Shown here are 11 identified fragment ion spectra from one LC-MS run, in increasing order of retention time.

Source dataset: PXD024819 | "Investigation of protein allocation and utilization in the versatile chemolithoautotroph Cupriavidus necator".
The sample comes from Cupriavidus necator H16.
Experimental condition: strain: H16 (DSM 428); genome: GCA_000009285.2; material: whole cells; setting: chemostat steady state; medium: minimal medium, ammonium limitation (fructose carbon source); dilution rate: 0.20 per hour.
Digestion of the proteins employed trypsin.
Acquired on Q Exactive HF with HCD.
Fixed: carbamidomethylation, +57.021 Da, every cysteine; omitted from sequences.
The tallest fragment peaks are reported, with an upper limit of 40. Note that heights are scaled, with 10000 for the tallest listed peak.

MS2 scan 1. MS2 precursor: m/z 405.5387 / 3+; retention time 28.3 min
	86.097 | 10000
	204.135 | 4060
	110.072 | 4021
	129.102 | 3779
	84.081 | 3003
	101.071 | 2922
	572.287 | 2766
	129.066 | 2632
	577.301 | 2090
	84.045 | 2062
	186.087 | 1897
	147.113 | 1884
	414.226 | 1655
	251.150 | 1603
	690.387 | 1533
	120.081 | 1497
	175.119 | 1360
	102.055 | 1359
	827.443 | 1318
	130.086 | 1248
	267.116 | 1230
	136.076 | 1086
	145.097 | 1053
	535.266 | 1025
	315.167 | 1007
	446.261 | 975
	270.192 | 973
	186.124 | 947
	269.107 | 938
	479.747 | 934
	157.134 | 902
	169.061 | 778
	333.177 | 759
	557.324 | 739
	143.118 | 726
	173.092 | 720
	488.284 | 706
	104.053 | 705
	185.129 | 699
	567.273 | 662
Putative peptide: AGQMHIMLEGK
Assignment confidence: 99%
Close rivals: none found
Theoretical neutral mass: 1213.5947 Da | Error: -0.4 ppm
Annotated peaks:
	86.097 | 10000 "imm(L/I)"
	204.135 | 4060 "y2"
	110.072 | 4021 "imm(H)"
	129.102 | 3779 "y1-H2O"
	84.081 | 3003 "imm(K-NH3)"
	101.071 | 2922 "a2"
	572.287 | 2766 "y10^2"
	129.066 | 2632 "b2"
	577.301 | 2090 "y5"
	84.045 | 2062 "imm(E-H2O)"
	186.087 | 1897 "int GQ"
	147.113 | 1884 "y1"
	414.226 | 1655 "y7^2"
	251.150 | 1603 "int HI"
	690.387 | 1533 "y6"
	120.081 | 1497 "?"
	175.119 | 1360 "?"
	102.055 | 1359 "imm(E)"
	827.443 | 1318 "y7"
	130.086 | 1248 "y1-NH3"
	267.116 | 1230 "?"
	136.076 | 1086 "?"
	145.097 | 1053 "?"
	535.266 | 1025 "y9-NH3^2"
	315.167 | 1007 "y3-H2O"
	446.261 | 975 "y4"
	270.192 | 973 "?"
	186.124 | 947 "y2-H2O"
	269.107 | 938 "int MH"
	479.747 | 934 "y8^2"
	157.134 | 902 "?"
	169.061 | 778 "?"
	333.177 | 759 "y3"
	557.324 | 739 "?"
	143.118 | 726 "?"
	173.092 | 720 "?"
	488.284 | 706 "?"
	104.053 | 705 "imm(M)"
	185.129 | 699 "?"
	567.273 | 662 "?"

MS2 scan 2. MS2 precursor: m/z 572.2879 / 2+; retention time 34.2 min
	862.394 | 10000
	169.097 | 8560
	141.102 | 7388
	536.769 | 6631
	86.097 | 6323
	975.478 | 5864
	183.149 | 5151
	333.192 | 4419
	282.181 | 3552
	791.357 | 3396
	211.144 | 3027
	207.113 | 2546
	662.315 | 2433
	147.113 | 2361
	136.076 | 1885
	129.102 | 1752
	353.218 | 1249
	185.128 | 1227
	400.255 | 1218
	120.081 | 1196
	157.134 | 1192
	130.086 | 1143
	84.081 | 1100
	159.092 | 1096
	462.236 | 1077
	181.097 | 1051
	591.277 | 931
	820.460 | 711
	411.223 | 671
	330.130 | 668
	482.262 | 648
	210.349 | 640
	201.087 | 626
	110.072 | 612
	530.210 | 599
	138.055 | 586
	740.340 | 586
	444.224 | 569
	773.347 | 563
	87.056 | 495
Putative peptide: APLAEAEEWK
Assignment confidence: 99%
Close rivals: none found
Theoretical neutral mass: 1142.5608 Da | Error: +0.4 ppm
Annotated peaks:
	862.394 | 10000 "y7"
	169.097 | 8560 "b2"
	141.102 | 7388 "a2"
	536.769 | 6631 "y9^2"
	86.097 | 6323 "imm(L/I)"
	975.478 | 5864 "y8"
	183.149 | 5151 "int PL-CO"
	333.192 | 4419 "y2"
	282.181 | 3552 "b3"
	791.357 | 3396 "y6"
	211.144 | 3027 "int PL"
	207.113 | 2546 "?"
	662.315 | 2433 "y5"
	147.113 | 2361 "y1"
	136.076 | 1885 "?"
	129.102 | 1752 "y1-H2O"
	353.218 | 1249 "b4"
	185.128 | 1227 "int LA"
	400.255 | 1218 "?"
	120.081 | 1196 "?"
	157.134 | 1192 "int LA-CO"
	130.086 | 1143 "y1-NH3"
	84.081 | 1100 "imm(K-NH3)"
	159.092 | 1096 "imm(W)"
	462.236 | 1077 "y3"
	181.097 | 1051 "?"
	591.277 | 931 "y4"
	820.460 | 711 "?"
	411.223 | 671 "int PLAE"
	330.130 | 668 "int EAE"
	482.262 | 648 "b5"
	210.349 | 640 "?"
	201.087 | 626 "int AE"
	110.072 | 612 "?"
	530.210 | 599 "?"
	138.055 | 586 "?"
	740.340 | 586 "?"
	444.224 | 569 "y3-H2O"
	773.347 | 563 "y6-H2O"
	87.056 | 495 "?"

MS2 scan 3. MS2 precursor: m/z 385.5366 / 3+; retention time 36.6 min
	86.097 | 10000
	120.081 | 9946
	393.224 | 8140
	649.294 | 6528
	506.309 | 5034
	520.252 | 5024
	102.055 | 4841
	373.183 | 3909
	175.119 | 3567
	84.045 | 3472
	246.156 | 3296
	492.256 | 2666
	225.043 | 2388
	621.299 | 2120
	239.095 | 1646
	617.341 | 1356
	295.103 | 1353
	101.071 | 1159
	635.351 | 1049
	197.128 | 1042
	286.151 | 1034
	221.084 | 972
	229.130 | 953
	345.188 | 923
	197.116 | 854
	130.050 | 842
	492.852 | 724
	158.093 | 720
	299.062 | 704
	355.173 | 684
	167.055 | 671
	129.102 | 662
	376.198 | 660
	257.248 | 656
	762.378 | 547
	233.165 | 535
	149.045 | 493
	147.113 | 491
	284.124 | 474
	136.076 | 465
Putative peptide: RESFELFAR
Assignment confidence: 99%
Close rivals: none found
Theoretical neutral mass: 1153.5880 Da | Error: -0.0 ppm
Annotated peaks:
	86.097 | 10000 "imm(L/I)"
	120.081 | 9946 "imm(F)"
	393.224 | 8140 "y3"
	649.294 | 6528 "b5"
	506.309 | 5034 "y4"
	520.252 | 5024 "b4"
	102.055 | 4841 "imm(E)"
	373.183 | 3909 "b3"
	175.119 | 3567 "y1"
	84.045 | 3472 "imm(E-H2O)"
	246.156 | 3296 "y2"
	492.256 | 2666 "a4"
	225.043 | 2388 "?"
	621.299 | 2120 "a5"
	239.095 | 1646 "?"
	617.341 | 1356 "y5-H2O"
	295.103 | 1353 "?"
	101.071 | 1159 "?"
	635.351 | 1049 "y5"
	197.128 | 1042 "?"
	286.151 | 1034 "b2"
	221.084 | 972 "?"
	229.130 | 953 "y2-NH3"
	345.188 | 923 "a3"
	197.116 | 854 "y3^2"
	130.050 | 842 "?"
	492.852 | 724 "?"
	158.093 | 720 "y1-NH3"
	299.062 | 704 "?"
	355.173 | 684 "b3-H2O"
	167.055 | 671 "?"
	129.102 | 662 "?"
	376.198 | 660 "y3-NH3"
	257.248 | 656 "?"
	762.378 | 547 "b6"
	233.165 | 535 "?"
	149.045 | 493 "?"
	147.113 | 491 "?"
	284.124 | 474 "?"
	136.076 | 465 "?"

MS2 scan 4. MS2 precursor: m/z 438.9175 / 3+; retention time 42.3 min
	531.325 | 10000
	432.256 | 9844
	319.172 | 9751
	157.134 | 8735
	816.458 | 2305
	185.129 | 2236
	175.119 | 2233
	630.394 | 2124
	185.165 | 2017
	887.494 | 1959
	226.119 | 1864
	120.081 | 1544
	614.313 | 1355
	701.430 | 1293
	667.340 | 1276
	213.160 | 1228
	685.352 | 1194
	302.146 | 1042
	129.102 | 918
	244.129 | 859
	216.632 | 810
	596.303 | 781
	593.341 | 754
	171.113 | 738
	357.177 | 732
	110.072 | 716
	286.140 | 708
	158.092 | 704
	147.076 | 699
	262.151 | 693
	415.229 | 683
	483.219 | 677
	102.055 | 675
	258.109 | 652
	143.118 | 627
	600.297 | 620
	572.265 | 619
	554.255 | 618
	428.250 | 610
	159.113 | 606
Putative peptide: AIGSVADAVVIGSR
Assignment confidence: 99%
Close rivals: none found
Theoretical neutral mass: 1313.7303 Da | Error: +0.3 ppm
Annotated peaks:
	531.325 | 10000 "y5"
	432.256 | 9844 "y4"
	319.172 | 9751 "y3"
	157.134 | 8735 "a2"
	816.458 | 2305 "y8"
	185.129 | 2236 "b2"
	175.119 | 2233 "y1"
	630.394 | 2124 "y6"
	185.165 | 2017 "int VI-CO"
	887.494 | 1959 "y9"
	226.119 | 1864 "int GSV-H2O"
	120.081 | 1544 "?"
	614.313 | 1355 "b7"
	701.430 | 1293 "y7"
	667.340 | 1276 "b8-H2O"
	213.160 | 1228 "int VI"
	685.352 | 1194 "b8"
	302.146 | 1042 "y3-NH3"
	129.102 | 918 "?"
	244.129 | 859 "int GSV"
	216.632 | 810 "y4^2"
	596.303 | 781 "b7-H2O"
	593.341 | 754 "?"
	171.113 | 738 "int IG"
	357.177 | 732 "int VADA"
	110.072 | 716 "?"
	286.140 | 708 "int VAD"
	158.092 | 704 "y1-NH3"
	147.076 | 699 "?"
	262.151 | 693 "y2"
	415.229 | 683 "y4-NH3"
	483.219 | 677 "?"
	102.055 | 675 "?"
	258.109 | 652 "int ADA"
	143.118 | 627 "int IG-CO"
	600.297 | 620 "?"
	572.265 | 619 "?"
	554.255 | 618 "?"
	428.250 | 610 "b5"
	159.113 | 606 "?"

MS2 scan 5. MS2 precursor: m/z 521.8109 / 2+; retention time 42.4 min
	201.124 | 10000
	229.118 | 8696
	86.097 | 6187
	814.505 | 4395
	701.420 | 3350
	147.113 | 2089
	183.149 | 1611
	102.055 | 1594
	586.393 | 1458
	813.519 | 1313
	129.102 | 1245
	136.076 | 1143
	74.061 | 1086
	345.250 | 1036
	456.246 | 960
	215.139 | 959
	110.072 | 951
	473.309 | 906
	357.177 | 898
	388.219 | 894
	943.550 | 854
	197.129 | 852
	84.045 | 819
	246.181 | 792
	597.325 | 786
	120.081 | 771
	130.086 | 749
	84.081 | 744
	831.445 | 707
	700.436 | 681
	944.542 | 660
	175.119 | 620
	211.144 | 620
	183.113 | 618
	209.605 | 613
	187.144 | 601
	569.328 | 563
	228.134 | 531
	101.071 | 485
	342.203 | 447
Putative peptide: EVIAAADLLK
Assignment confidence: 85%
Close rivals: anything else [15%]
Theoretical neutral mass: 1041.6070 Da | Error: +0.2 ppm
Annotated peaks:
	201.124 | 10000 "a2"
	229.118 | 8696 "b2"
	86.097 | 6187 "imm(L/I)"
	814.505 | 4395 "y8"
	701.420 | 3350 "y7"
	147.113 | 2089 "y1"
	183.149 | 1611 "?"
	102.055 | 1594 "a1"
	586.393 | 1458 "?"
	813.519 | 1313 "?"
	129.102 | 1245 "y1-H2O"
	136.076 | 1143 "?"
	74.061 | 1086 "?"
	345.250 | 1036 "?"
	456.246 | 960 "?"
	215.139 | 959 "?"
	110.072 | 951 "?"
	473.309 | 906 "?"
	357.177 | 898 "?"
	388.219 | 894 "?"
	943.550 | 854 "?"
	197.129 | 852 "?"
	84.045 | 819 "imm(E-H2O)"
	246.181 | 792 "?"
	597.325 | 786 "?"
	120.081 | 771 "?"
	130.086 | 749 "y1-NH3"
	84.081 | 744 "imm(K-NH3)"
	831.445 | 707 "?"
	700.436 | 681 "?"
	944.542 | 660 "?"
	175.119 | 620 "?"
	211.144 | 620 "?"
	183.113 | 618 "?"
	209.605 | 613 "?"
	187.144 | 601 "?"
	569.328 | 563 "?"
	228.134 | 531 "?"
	101.071 | 485 "?"
	342.203 | 447 "b3"

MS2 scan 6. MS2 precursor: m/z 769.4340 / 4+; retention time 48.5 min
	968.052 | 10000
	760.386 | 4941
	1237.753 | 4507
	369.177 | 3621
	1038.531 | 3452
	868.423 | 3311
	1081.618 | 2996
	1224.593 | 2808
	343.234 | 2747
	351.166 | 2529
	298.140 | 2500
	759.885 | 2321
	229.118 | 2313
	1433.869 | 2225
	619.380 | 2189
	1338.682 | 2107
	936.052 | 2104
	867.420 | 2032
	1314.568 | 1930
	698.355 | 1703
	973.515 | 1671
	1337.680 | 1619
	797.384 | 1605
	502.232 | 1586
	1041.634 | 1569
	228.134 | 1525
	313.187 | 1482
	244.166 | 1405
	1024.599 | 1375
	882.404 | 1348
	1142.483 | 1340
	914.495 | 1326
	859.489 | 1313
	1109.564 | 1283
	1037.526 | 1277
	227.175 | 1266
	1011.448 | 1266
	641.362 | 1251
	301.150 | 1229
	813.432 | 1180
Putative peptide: EVSALTGAALNLPEM[+15.9949]KPVPVTIQDKLPVK
Assignment confidence: 90%
Close rivals: none found
Theoretical neutral mass: 3073.7097 Da | Error: -0.9 ppm
Annotated peaks:
	968.052 | 10000 "y17^2"
	760.386 | 4941 "?"
	1237.753 | 4507 "y11"
	369.177 | 3621 "b4-H2O"
	1038.531 | 3452 "?"
	868.423 | 3311 "?"
	1081.618 | 2996 "y19^2"
	1224.593 | 2808 "?"
	343.234 | 2747 "y3"
	351.166 | 2529 "?"
	298.140 | 2500 "b3-H2O"
	759.885 | 2321 "?"
	229.118 | 2313 "b2"
	1433.869 | 2225 "y13"
	619.380 | 2189 "y11^2"
	1338.682 | 2107 "?"
	936.052 | 2104 "y17-CH4SO^2"
	867.420 | 2032 "?"
	1314.568 | 1930 "?"
	698.355 | 1703 "int PEM[+15.9949]KPV"
	973.515 | 1671 "?"
	1337.680 | 1619 "?"
	797.384 | 1605 "?"
	502.232 | 1586 "int PEM[+15.9949]K"
	1041.634 | 1569 "y9"
	228.134 | 1525 "?"
	313.187 | 1482 "int GAAL"
	244.166 | 1405 "?"
	1024.599 | 1375 "y18^2"
	882.404 | 1348 "?"
	1142.483 | 1340 "?"
	914.495 | 1326 "?"
	859.489 | 1313 "?"
	1109.564 | 1283 "?"
	1037.526 | 1277 "?"
	227.175 | 1266 "?"
	1011.448 | 1266 "?"
	641.362 | 1251 "?"
	301.150 | 1229 "int TGAA"
	813.432 | 1180 "?"

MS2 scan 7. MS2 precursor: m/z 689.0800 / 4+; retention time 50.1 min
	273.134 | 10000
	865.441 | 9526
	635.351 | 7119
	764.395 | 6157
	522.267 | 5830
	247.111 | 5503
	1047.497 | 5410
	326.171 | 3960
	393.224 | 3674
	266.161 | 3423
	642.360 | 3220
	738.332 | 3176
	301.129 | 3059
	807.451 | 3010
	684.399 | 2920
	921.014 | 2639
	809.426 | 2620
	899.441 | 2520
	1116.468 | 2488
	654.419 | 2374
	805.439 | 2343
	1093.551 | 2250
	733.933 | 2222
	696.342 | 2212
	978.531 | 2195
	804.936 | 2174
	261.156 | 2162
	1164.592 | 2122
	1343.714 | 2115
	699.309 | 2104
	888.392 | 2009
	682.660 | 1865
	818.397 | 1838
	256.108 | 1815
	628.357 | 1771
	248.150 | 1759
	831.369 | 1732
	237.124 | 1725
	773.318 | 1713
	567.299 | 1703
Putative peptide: NWVM[+15.9949]IPHVTNHDEADITELEAFR
Assignment confidence: 90%
Close rivals: none found
Theoretical neutral mass: 2752.2915 Da | Error: -0.2 ppm
Annotated peaks:
	273.134 | 10000 "a2"
	865.441 | 9526 "y7"
	635.351 | 7119 "y5"
	764.395 | 6157 "y6"
	522.267 | 5830 "y4"
	247.111 | 5503 "int VM[+15.9949]"
	1047.497 | 5410 "y18^2"
	326.171 | 3960 "?"
	393.224 | 3674 "y3"
	266.161 | 3423 "?"
	642.360 | 3220 "?"
	738.332 | 3176 "?"
	301.129 | 3059 "b2"
	807.451 | 3010 "?"
	684.399 | 2920 "?"
	921.014 | 2639 "?"
	809.426 | 2620 "?"
	899.441 | 2520 "?"
	1116.468 | 2488 "?"
	654.419 | 2374 "?"
	805.439 | 2343 "?"
	1093.551 | 2250 "y9"
	733.933 | 2222 "?"
	696.342 | 2212 "?"
	978.531 | 2195 "y8"
	804.936 | 2174 "?"
	261.156 | 2162 "?"
	1164.592 | 2122 "y10"
	1343.714 | 2115 "?"
	699.309 | 2104 "?"
	888.392 | 2009 "b15^2"
	682.660 | 1865 "?"
	818.397 | 1838 "y21^3"
	256.108 | 1815 "?"
	628.357 | 1771 "?"
	248.150 | 1759 "?"
	831.369 | 1732 "?"
	237.124 | 1725 "?"
	773.318 | 1713 "?"
	567.299 | 1703 "?"

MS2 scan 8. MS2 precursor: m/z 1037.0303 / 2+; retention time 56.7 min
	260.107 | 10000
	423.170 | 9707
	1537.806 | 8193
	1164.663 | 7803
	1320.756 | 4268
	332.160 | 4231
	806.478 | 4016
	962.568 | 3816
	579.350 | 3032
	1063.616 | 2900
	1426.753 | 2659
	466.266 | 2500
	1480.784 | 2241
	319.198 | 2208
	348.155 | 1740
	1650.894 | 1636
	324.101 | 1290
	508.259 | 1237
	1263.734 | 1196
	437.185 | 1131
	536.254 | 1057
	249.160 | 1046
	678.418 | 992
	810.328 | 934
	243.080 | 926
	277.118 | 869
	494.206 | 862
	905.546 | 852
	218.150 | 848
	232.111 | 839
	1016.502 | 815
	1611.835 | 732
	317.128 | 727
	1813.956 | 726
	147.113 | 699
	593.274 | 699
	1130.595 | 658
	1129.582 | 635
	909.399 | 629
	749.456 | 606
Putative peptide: VCYIGCGVTTGVGAVLFTAK
Assignment confidence: 99%
Close rivals: none found
Theoretical neutral mass: 2072.0435 Da | Error: +1.2 ppm
Annotated peaks:
	260.107 | 10000 "b2"
	423.170 | 9707 "b3"
	1537.806 | 8193 "y16"
	1164.663 | 7803 "y12"
	1320.756 | 4268 "y14"
	332.160 | 4231 "?"
	806.478 | 4016 "y8"
	962.568 | 3816 "y10"
	579.350 | 3032 "y5"
	1063.616 | 2900 "y11"
	1426.753 | 2659 "?"
	466.266 | 2500 "y4"
	1480.784 | 2241 "y15"
	319.198 | 2208 "y3"
	348.155 | 1740 "?"
	1650.894 | 1636 "y17"
	324.101 | 1290 "int CY"
	508.259 | 1237 "a4"
	1263.734 | 1196 "y13"
	437.185 | 1131 "int CYI"
	536.254 | 1057 "b4"
	249.160 | 1046 "?"
	678.418 | 992 "y6"
	810.328 | 934 "b7"
	243.080 | 926 "?"
	277.118 | 869 "?"
	494.206 | 862 "int CYIG"
	905.546 | 852 "y9"
	218.150 | 848 "y2"
	232.111 | 839 "a2"
	1016.502 | 815 "?"
	1611.835 | 732 "?"
	317.128 | 727 "int CGV"
	1813.956 | 726 "y18"
	147.113 | 699 "y1"
	593.274 | 699 "b5"
	1130.595 | 658 "?"
	1129.582 | 635 "?"
	909.399 | 629 "b8"
	749.456 | 606 "y7"

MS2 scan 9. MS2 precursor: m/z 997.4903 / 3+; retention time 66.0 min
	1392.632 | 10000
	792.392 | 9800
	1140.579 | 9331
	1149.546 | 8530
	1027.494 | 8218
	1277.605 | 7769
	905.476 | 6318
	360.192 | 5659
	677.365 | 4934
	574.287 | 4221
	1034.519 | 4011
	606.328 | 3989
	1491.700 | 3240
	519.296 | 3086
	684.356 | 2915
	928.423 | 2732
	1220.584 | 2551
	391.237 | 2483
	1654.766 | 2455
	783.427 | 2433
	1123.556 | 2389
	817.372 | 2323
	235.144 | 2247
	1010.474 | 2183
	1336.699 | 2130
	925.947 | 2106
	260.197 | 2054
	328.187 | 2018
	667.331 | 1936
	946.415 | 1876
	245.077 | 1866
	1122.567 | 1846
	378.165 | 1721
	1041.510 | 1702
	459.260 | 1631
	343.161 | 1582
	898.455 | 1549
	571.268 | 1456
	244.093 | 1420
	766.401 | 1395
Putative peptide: VLDLNEVDEIPVYVDGADEIDASGAMIK
Assignment confidence: 99%
Close rivals: none found
Theoretical neutral mass: 2989.4478 Da | Error: +0.4 ppm
Annotated peaks:
	1392.632 | 10000 "y14"
	792.392 | 9800 "y8"
	1140.579 | 9331 "b10"
	1149.546 | 8530 "y11"
	1027.494 | 8218 "b9"
	1277.605 | 7769 "y13"
	905.476 | 6318 "y9"
	360.192 | 5659 "int PVY"
	677.365 | 4934 "y7"
	574.287 | 4221 "int PVYVD"
	1034.519 | 4011 "y10"
	606.328 | 3989 "y6"
	1491.700 | 3240 "y15"
	519.296 | 3086 "y5"
	684.356 | 2915 "b6"
	928.423 | 2732 "?"
	1220.584 | 2551 "y12"
	391.237 | 2483 "y3"
	1654.766 | 2455 "y16"
	783.427 | 2433 "b7"
	1123.556 | 2389 "b10-NH3"
	817.372 | 2323 "?"
	235.144 | 2247 "?"
	1010.474 | 2183 "b9-NH3"
	1336.699 | 2130 "b12"
	925.947 | 2106 "y18^2"
	260.197 | 2054 "y2"
	328.187 | 2018 "b3"
	667.331 | 1936 "b6-NH3"
	946.415 | 1876 "?"
	245.077 | 1866 "int DE"
	1122.567 | 1846 "b10-H2O"
	378.165 | 1721 "int YVD"
	1041.510 | 1702 "?"
	459.260 | 1631 "int PVYV"
	343.161 | 1582 "int DLN"
	898.455 | 1549 "b8"
	571.268 | 1456 "?"
	244.093 | 1420 "int NE"
	766.401 | 1395 "b7-NH3"

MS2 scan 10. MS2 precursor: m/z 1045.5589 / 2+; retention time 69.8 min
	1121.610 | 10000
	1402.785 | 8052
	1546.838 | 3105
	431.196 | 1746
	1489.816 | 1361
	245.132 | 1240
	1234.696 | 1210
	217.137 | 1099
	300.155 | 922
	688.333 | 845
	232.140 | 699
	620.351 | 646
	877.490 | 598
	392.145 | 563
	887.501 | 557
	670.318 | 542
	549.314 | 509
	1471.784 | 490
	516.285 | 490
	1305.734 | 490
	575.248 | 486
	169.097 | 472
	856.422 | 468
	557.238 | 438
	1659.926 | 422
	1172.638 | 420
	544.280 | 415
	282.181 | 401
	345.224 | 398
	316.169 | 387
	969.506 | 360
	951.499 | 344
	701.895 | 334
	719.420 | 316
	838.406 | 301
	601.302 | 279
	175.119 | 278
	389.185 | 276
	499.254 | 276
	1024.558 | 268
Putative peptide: MLADLGSPALPFGTVAGFIGR
Assignment confidence: 99%
Close rivals: none found
Theoretical neutral mass: 2089.1030 Da | Error: +0.1 ppm
Annotated peaks:
	1121.610 | 10000 "y11"
	1402.785 | 8052 "y14"
	1546.838 | 3105 "y16"
	431.196 | 1746 "b4"
	1489.816 | 1361 "y15"
	245.132 | 1240 "b2"
	1234.696 | 1210 "y12"
	217.137 | 1099 "a2"
	300.155 | 922 "int LAD"
	688.333 | 845 "b7"
	232.140 | 699 "y2"
	620.351 | 646 "y6"
	877.490 | 598 "y9"
	392.145 | 563 "?"
	887.501 | 557 "?"
	670.318 | 542 "b7-H2O"
	549.314 | 509 "y5"
	1471.784 | 490 "?"
	516.285 | 490 "a5"
	1305.734 | 490 "y13"
	575.248 | 486 "?"
	169.097 | 472 "int PA"
	856.422 | 468 "b9"
	557.238 | 438 "?"
	1659.926 | 422 "y17"
	1172.638 | 420 "?"
	544.280 | 415 "b5"
	282.181 | 401 "int PAL"
	345.224 | 398 "y3"
	316.169 | 387 "b3"
	969.506 | 360 "b10"
	951.499 | 344 "b10-H2O"
	701.895 | 334 "y14^2"
	719.420 | 316 "y7"
	838.406 | 301 "b9-H2O"
	601.302 | 279 "b6"
	175.119 | 278 "y1"
	389.185 | 276 "?"
	499.254 | 276 "?"
	1024.558 | 268 "y10"

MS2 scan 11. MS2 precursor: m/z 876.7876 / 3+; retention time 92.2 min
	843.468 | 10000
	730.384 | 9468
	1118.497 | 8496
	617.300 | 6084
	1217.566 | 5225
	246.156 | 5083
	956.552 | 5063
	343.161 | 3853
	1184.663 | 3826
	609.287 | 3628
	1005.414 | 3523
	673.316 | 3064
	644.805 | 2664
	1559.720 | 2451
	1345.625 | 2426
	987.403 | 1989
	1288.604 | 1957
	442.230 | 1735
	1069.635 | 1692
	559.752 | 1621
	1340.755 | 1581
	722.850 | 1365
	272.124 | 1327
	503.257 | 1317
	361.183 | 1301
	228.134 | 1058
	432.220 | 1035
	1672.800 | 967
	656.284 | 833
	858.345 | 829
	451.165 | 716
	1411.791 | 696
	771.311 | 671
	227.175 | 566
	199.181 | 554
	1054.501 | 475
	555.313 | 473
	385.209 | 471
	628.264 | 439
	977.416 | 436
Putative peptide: [-17.0265]-QFM[+15.9949]HIDSFIVAGVDLILINAADAR
Assignment confidence: 99%
Close rivals: none found
Theoretical neutral mass: 2627.3418 Da | Error: -0.3 ppm
Annotated peaks:
	843.468 | 10000 "y8"
	730.384 | 9468 "y7"
	1118.497 | 8496 "b9"
	617.300 | 6084 "y6"
	1217.566 | 5225 "b10"
	246.156 | 5083 "y2"
	956.552 | 5063 "y9"
	343.161 | 3853 "int AGVD"
	1184.663 | 3826 "y11"
	609.287 | 3628 "b10^2"
	1005.414 | 3523 "b8"
	673.316 | 3064 "b12^2"
	644.805 | 2664 "b11^2"
	1559.720 | 2451 "b14"
	1345.625 | 2426 "b12"
	987.403 | 1989 "b8-H2O"
	1288.604 | 1957 "b11"
	442.230 | 1735 "?"
	1069.635 | 1692 "y10"
	559.752 | 1621 "b9^2"
	1340.755 | 1581 "y13"
	722.850 | 1365 "b13^2"
	272.124 | 1327 "int GVD"
	503.257 | 1317 "y5"
	361.183 | 1301 "y3"
	228.134 | 1058 "int IN"
	432.220 | 1035 "y4"
	1672.800 | 967 "b15"
	656.284 | 833 "b5"
	858.345 | 829 "b7"
	451.165 | 716 "?"
	1411.791 | 696 "y14"
	771.311 | 671 "b6"
	227.175 | 566 "int LI"
	199.181 | 554 "int LI-CO"
	1054.501 | 475 "b9-CH4SO"
	555.313 | 473 "?"
	385.209 | 471 "int GVDL"
	628.264 | 439 "?"
	977.416 | 436 "a8"